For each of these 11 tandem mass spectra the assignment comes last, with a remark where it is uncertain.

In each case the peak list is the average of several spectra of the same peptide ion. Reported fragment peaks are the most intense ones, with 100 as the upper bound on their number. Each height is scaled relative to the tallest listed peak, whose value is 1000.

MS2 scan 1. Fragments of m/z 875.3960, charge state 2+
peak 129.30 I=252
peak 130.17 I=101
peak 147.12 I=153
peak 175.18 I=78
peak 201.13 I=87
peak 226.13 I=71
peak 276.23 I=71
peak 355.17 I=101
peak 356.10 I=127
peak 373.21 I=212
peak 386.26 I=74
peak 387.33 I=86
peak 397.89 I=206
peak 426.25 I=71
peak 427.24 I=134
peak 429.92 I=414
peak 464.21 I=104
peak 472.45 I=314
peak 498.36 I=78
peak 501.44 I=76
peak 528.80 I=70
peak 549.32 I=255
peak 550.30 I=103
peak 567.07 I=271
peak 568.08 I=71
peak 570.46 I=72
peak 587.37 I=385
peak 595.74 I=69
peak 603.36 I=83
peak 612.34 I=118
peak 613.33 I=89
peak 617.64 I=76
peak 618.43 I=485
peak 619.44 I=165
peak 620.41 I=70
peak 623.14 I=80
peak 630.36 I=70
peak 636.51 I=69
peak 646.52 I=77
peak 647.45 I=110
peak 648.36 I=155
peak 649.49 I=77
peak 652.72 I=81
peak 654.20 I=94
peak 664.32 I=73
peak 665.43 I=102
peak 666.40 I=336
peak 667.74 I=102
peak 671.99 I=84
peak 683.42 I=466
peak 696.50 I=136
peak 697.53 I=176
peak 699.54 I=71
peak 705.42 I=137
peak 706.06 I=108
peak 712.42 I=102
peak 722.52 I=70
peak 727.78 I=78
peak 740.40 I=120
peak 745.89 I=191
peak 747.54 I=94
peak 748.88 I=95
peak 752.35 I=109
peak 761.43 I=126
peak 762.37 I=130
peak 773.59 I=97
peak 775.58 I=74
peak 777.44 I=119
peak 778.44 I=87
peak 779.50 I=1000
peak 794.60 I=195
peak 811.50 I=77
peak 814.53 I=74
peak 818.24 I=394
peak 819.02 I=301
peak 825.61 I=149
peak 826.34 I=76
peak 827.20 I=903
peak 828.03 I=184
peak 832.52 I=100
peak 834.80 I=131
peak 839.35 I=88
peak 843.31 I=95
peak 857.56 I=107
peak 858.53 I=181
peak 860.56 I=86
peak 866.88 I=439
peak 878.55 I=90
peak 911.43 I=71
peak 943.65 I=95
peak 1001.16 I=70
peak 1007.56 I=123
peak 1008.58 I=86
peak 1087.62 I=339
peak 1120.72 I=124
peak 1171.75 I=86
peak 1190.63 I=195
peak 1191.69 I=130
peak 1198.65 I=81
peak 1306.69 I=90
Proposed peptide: QDEAADIETEM[Oxidation]KPEK (very high)
Formula: C71H116N18O31S; Bond coverage: 11 of 14
Fragment assignments: y1+ 147.12 | b2-H2O+ 226.13 | y2+ 276.23 | b3-H2O+ or y3-H2O+ 355.17 | b3-NH3+ or y3-NH3+ 356.10 | y3+ or b3+ 373.21 | b4-H2O+ 426.25 | b4-NH3+ 427.24 | b5-NH3+ 498.36 | y4+ 501.44 | b6-H2O+ 612.34 | y10++ 618.43 | y5+ 648.36 | y5+ M+1 649.49 | y6+ 777.44 | y14++ 811.50 | p-H2O++ 866.88 | y7+ 878.55 | y8+ 1007.56 | y8+ M+1 1008.58 | y9+ 1120.72 | y11+ 1306.69

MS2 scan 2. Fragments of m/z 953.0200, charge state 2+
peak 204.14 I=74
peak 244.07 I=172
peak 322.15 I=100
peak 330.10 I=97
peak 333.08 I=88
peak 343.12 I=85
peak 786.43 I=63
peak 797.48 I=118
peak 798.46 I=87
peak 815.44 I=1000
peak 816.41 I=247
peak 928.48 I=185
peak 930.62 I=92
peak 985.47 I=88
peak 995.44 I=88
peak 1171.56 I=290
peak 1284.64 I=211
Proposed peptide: LSVGYTLDQIPNDITKK (high)
Formula: C85H141N21O28; Bond coverage: 4 of 16
Fragment assignments: y7-H2O+ 797.48 | y7+ 815.44 | y7+ M+1 816.41 | y8+ 928.48 | y10+ 1171.56 | y11+ 1284.64

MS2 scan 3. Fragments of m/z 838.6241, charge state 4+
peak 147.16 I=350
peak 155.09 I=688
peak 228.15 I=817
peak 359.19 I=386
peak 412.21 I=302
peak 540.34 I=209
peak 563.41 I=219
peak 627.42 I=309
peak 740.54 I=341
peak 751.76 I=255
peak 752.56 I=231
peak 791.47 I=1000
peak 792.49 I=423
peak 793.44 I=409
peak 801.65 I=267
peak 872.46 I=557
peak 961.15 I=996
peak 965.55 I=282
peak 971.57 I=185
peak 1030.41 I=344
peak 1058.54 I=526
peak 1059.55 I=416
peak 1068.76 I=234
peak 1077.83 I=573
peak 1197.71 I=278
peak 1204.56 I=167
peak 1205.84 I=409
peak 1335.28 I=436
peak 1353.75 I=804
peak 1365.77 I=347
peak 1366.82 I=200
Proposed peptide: NIEDNVGAETHQGGPSENHGIHSVSASSYDDK (high)
Formula: C137H207N43O56; Bond coverage: 10 of 31
Fragment assignments: y1+ 147.16 | b2+ 228.15 | y4+ 540.34 | y5+ 627.42 | y14++ or b15-H2O++ 751.76 | y8+ 872.46 | y28+++ 961.15 | y18++ 965.55 | y9+ 971.57 | y10+ 1058.54 | y10+ M+1 1059.55 | y23++ 1205.84 | y13+ or b13+ 1365.77

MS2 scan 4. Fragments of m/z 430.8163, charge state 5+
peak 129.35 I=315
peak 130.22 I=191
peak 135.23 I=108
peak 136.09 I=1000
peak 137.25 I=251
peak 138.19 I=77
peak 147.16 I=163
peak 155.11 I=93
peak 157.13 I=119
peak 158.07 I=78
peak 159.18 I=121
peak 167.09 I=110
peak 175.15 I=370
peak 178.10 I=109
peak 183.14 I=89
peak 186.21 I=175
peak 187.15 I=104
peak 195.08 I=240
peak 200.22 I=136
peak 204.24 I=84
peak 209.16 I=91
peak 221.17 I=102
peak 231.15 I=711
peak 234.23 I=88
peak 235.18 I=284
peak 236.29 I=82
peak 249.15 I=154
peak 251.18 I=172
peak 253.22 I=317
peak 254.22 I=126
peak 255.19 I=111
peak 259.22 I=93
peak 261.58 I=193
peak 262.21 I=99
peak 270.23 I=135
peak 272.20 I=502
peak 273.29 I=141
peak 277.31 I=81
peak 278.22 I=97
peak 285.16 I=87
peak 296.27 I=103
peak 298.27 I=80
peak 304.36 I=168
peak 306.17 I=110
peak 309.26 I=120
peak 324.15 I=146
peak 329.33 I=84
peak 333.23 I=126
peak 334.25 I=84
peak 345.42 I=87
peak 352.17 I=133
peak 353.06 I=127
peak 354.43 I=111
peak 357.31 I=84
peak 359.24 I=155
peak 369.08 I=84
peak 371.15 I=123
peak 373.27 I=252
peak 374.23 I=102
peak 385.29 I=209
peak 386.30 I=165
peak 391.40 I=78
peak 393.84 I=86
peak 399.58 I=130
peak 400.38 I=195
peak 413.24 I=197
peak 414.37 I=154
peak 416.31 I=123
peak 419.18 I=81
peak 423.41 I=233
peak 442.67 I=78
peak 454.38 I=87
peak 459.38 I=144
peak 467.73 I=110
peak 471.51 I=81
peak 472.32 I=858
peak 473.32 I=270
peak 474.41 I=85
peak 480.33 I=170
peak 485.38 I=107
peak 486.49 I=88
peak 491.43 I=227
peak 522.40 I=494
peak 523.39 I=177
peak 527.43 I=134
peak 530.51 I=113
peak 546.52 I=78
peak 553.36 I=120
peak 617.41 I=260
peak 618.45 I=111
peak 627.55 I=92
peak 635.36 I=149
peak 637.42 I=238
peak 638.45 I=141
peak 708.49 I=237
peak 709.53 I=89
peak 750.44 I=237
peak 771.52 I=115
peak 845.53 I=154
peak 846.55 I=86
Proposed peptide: LRSDYDFGHTLHAN[Deamidated]HLPR (very high)
Formula: C95H140N30O28; Bond coverage: 14 of 17; Protein's organism: Zea mays
Fragment assignments: immonium Y 136.09 | y1-H2O+ 157.13 | y1+ 175.15 | b2-NH3+ 253.22 | b2+ 270.23 | y2+ 272.20 | a3+ 329.33 | b3+ 357.31 | y3+ 385.29 | b4+ 472.32 | b4+ M+1 473.32 | y4+ 522.40 | y4+ M+1 523.39 | y9++ 530.51 | b9++ 546.52 | b5-H2O+ 617.41 | b5-H2O+ M+1 618.45 | y11++ 627.55 | b5+ 635.36 | y5+ 637.42 | y6+ 708.49 | y6+ M+1 709.53 | b6+ 750.44 | y7+ 845.53 | y7+ M+1 846.55

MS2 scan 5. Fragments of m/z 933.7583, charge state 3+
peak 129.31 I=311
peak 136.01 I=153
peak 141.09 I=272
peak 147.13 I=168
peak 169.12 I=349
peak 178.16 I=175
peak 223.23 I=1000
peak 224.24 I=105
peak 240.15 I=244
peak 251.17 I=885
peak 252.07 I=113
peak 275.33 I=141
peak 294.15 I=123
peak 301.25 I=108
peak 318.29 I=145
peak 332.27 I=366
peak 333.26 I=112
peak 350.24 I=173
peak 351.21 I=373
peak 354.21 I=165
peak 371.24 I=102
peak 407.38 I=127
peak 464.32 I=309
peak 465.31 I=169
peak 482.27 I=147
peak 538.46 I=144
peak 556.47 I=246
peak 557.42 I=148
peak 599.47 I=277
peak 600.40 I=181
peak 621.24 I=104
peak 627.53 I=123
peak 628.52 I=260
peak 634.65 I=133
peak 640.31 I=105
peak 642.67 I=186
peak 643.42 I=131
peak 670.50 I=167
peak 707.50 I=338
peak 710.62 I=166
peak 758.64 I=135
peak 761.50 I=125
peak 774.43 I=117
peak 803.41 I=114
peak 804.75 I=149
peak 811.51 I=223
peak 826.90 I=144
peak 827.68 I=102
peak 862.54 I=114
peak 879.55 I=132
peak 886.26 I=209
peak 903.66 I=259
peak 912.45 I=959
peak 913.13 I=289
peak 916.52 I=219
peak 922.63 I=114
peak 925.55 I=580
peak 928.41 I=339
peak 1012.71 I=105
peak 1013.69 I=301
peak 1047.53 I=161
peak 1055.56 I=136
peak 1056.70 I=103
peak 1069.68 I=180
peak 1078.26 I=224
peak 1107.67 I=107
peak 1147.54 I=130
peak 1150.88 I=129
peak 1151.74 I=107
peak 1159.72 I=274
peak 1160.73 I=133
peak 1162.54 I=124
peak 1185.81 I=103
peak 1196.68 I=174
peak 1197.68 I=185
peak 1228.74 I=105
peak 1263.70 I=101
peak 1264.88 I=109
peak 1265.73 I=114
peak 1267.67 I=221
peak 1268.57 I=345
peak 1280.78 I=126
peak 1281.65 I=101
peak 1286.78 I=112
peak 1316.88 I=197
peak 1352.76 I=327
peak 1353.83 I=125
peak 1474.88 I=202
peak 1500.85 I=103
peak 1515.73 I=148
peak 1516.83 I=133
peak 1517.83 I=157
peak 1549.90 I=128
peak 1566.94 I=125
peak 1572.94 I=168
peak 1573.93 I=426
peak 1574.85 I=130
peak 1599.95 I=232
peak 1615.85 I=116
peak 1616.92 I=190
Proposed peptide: PAANQYESTGQHYSSANNGDGSVLGFK (very high)
Formula: C119H175N35O44; Bond coverage: 18 of 26
Fragment assignments: immonium Y 136.01 | a2+ 141.09 | y1+ 147.13 | b2+ 169.12 | b3+ 240.15 | y2+ 294.15 | y3+ 351.21 | b4+ 354.21 | y4+ 464.32 | b5+ 482.27 | y7+ 707.50 | y15++ 758.64 | b7+ 774.43 | b15++ 811.51 | y16++ 826.90 | y9+ 879.55 | y20++ 1013.69 | y21++ 1078.26 | y11+ 1107.67 | b11+ 1147.54 | y22++ or b23-H2O++ 1159.72 | y13+ 1265.73 | y24++ 1280.78 | y14+ 1352.76 | y14+ M+1 1353.83 | y15+ 1515.73 | y15+ M+1 1516.83

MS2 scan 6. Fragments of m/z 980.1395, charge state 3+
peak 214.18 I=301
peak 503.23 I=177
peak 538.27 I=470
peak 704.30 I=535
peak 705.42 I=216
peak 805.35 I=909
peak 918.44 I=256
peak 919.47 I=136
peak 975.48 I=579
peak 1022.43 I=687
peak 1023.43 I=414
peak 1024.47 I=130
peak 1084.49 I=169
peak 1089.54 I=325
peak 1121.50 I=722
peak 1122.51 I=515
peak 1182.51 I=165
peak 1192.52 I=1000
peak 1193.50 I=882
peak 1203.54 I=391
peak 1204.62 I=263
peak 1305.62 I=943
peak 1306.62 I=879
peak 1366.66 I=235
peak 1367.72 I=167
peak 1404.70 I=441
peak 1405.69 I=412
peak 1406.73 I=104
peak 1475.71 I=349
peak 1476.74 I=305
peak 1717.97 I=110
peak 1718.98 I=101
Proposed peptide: LM[Oxidation]FAQFSELVNEFYNNGLTSNLAGSR (high)
Formula: C130H196N34O42S; Bond coverage: 9 of 25; Protein's organism: Zea mays
Fragment assignments: y5+ 503.23 | y7+ 704.30 | y7+ M+1 705.42 | y8+ 805.35 | y9+ 918.44 | y9+ M+1 919.47 | y10+ 975.48 | y20-NH3++ or y20-H2O++ 1084.49 | y11+ 1089.54 | b10+ 1182.51 | y12+ 1203.54 | y12+ M+1 1204.62 | y13+ 1366.66 | y13+ M+1 1367.72

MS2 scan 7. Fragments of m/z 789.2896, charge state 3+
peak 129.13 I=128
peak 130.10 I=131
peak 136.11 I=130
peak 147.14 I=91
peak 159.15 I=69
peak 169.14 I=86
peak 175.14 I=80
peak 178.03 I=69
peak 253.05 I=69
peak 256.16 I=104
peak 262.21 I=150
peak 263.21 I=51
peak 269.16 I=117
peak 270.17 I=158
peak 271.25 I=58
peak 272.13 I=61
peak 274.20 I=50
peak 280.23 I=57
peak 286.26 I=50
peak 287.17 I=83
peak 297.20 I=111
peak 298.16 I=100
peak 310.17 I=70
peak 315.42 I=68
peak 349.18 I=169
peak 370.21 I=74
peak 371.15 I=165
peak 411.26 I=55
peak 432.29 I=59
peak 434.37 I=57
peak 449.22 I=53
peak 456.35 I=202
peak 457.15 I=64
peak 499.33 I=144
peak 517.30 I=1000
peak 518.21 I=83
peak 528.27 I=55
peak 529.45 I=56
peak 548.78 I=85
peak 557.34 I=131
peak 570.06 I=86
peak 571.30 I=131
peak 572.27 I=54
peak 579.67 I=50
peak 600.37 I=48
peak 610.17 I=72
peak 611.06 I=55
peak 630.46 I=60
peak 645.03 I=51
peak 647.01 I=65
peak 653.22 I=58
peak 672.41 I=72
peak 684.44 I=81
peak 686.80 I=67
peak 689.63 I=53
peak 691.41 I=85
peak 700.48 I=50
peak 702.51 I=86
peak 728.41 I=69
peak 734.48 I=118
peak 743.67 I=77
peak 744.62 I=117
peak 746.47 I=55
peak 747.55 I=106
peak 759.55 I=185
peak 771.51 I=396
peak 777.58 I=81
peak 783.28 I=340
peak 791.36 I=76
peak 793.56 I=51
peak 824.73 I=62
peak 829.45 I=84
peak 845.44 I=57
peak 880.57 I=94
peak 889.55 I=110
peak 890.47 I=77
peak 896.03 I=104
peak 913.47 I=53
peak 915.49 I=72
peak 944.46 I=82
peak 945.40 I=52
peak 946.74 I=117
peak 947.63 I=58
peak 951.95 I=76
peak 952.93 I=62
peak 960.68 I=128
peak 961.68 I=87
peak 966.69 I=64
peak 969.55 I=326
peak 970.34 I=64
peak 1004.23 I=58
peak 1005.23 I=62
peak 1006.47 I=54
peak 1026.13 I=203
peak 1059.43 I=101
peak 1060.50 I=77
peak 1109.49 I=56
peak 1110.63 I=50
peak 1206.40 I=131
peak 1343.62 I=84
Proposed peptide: QWLC[Carbamidomethyl]C[Carbamidomethyl]N[Deamidated]C[Carbamidomethyl]HFDDEEDGHDK (high)
Formula: C96H132N28O37S3; Bond coverage: 11 of 17
Fragment assignments: y1-H2O+ 129.13 | y1-NH3+ 130.10 | y1+ 147.14 | immonium W 159.15 | y2+ 262.21 | a2+ 287.17 | b2-H2O+ 297.20 | b3-NH3+ 411.26 | y4+ 456.35 | y5+ 571.30 | y5+ M+1 572.27 | y11++ 672.41 | y6+ 700.48 | p-H2O+++ 783.28 | y7+ 829.45 | b6-H2O+ 845.44 | y8+ 944.46 | y8+ M+1 945.40 | y15++ 969.55 | y9+ 1059.43 | y9+ M+1 1060.50 | y10+ 1206.40 | y11+ 1343.62

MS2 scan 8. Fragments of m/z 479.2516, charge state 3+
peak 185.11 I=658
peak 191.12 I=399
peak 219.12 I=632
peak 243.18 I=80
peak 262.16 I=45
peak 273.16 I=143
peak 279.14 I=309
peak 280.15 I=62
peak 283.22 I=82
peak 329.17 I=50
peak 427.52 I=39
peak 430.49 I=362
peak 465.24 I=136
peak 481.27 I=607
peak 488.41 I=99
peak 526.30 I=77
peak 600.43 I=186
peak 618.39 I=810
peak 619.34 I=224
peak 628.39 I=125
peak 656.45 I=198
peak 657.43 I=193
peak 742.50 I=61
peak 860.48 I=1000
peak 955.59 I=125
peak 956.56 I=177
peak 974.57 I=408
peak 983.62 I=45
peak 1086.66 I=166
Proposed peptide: MFAILLEHYNGK (high)
Formula: C67H102N16O17S; Bond coverage: 5 of 11
Fragment assignments: b2-NH3+ 262.16 | b2+ 279.14 | y7++ 430.49 | y4+ 481.27 | y5-H2O+ 600.43 | y5+ 618.39 | y5+ M+1 619.34 | y7+ 860.48 | b8+ 955.59 | y8-NH3+ 956.56 | y9+ 1086.66

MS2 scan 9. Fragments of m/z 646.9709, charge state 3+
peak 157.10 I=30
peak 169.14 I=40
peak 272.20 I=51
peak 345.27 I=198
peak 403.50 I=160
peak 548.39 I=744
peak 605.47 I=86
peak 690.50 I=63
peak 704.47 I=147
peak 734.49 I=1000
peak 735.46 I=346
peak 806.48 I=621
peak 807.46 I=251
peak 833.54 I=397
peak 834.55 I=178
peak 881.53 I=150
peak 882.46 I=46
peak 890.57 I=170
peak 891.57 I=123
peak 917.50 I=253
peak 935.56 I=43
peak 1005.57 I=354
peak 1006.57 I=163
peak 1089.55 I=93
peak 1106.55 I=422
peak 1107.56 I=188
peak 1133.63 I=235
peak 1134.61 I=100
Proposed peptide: LRYDWVGDQWEQESK (high)
Formula: C87H123N23O28; Bond coverage: 6 of 14
Fragment assignments: y3-H2O+ 345.27 | b4+ 548.39 | b5+ 734.49 | b5+ M+1 735.46 | y6+ 806.48 | y6+ M+1 807.46 | b6+ 833.54 | b6+ M+1 834.55 | b7+ 890.57 | b7+ M+1 891.57 | y7-NH3+ 917.50 | b8+ 1005.57 | b8+ M+1 1006.57 | y9-NH3+ 1089.55 | y9+ 1106.55 | y9+ M+1 1107.56 | b9+ 1133.63 | b9+ M+1 1134.61

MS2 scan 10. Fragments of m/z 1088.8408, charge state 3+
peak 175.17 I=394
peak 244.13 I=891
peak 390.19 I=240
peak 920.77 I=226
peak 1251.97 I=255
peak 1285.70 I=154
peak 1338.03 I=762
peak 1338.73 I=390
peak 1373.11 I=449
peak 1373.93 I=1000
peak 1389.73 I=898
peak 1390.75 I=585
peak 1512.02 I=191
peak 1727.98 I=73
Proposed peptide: NEYLAGDDFTLADLSHLPN[Deamidated]SHYIVNSSDR (low) or NEYLAGDDFTLADLSHLPNSHYIVN[Deamidated]SSDR (low)
Too few site-determining ions to place the modification firmly.
Fragment assignments (best match): y1+ 175.17 | b2+ 244.13 | b3-NH3+ 390.19 | y16++ 920.77 | y22++ 1251.97 | b23-H2O++ 1285.70 | y24++ 1338.03 | y25++ 1373.11 | y12+ 1389.73 | y12+ M+1 1390.75

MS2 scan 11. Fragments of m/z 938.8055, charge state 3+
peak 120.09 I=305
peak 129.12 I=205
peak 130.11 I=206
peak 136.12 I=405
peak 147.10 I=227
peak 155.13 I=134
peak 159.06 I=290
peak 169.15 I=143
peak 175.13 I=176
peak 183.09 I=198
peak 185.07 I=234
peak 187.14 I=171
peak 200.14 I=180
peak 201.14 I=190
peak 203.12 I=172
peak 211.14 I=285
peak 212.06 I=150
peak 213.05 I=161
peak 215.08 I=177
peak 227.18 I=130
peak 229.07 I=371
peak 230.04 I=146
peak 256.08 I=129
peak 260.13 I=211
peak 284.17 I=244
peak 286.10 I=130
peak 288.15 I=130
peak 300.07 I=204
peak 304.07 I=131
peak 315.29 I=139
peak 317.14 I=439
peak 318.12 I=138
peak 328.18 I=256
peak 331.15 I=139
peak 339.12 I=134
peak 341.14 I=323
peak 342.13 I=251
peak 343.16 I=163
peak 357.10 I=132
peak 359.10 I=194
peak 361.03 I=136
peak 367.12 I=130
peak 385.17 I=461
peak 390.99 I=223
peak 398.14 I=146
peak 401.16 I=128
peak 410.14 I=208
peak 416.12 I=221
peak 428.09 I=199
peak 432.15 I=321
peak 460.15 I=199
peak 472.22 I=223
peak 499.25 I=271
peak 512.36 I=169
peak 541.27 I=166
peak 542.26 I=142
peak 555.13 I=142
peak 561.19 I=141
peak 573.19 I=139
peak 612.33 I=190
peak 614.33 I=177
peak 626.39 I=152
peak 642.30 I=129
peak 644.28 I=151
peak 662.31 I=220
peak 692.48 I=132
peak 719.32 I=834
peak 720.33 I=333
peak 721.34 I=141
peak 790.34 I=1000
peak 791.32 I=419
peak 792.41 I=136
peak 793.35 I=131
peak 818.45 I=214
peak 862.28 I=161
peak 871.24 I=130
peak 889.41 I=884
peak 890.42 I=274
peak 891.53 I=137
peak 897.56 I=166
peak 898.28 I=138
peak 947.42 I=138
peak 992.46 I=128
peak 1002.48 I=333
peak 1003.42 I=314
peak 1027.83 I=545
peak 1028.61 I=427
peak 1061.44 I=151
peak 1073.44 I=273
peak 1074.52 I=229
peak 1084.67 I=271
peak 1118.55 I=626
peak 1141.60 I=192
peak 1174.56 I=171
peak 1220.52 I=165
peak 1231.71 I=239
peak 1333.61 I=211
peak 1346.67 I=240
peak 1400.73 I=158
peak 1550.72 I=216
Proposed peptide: LN[Deamidated]LAQTMYHFISGYTALVAGTEDGIK (high)
Formula: C127H196N30O40S; Bond coverage: 16 of 25
Fragment assignments: immonium F 120.09 | immonium Y 136.12 | y1+ 147.10 | y3++ 159.06 | a2+ 201.14 | b2+ 229.07 | y2+ 260.13 | y3+ 317.14 | a4+ 385.17 | y4+ 432.15 | b5+ 541.27 | y5+ 561.19 | a6+ 614.33 | b6+ 642.30 | y6-H2O+ 644.28 | y6+ 662.31 | y7+ 719.32 | y7+ M+1 720.33 | y8+ 790.34 | y8+ M+1 791.32 | y9+ 889.41 | y9+ M+1 890.42 | y10+ 1002.48 | b9+ or y11+ 1073.44 | b21-H2O++ 1118.55 | y12+ 1174.56 | b10+ 1220.52 | b11+ 1333.61

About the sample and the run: The specimen is from Zea mays. Fragmentation method: HCD. MS2 resolution: low (0.5 m/z tolerance).